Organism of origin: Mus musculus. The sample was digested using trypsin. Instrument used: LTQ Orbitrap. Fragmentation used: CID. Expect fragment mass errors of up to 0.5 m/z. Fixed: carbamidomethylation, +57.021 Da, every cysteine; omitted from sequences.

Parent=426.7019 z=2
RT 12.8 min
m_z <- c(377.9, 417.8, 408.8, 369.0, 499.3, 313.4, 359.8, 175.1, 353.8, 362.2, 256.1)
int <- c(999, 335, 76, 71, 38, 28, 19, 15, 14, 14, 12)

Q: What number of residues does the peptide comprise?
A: It contains 7 residues.

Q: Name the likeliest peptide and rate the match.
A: [+42.0106]-SGS[+79.9663]PVKR, 95%

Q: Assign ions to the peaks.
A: y1 at 175.1, b3-98 at 256.1, y6-98^2 at 313.4, precursor-98^2 at 377.9, precursor-18^2 at 417.8, y4 at 499.3

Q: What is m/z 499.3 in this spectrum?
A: Peak m/z 499.3 -> y4: the last 4 residues (PVKR), charge 1+.

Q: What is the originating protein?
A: Transaldolase (Taldo1, Q93092), residues 2 to 8.

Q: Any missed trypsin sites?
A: The sequence shows 1: after K6.

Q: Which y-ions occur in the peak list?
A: y1 and y4.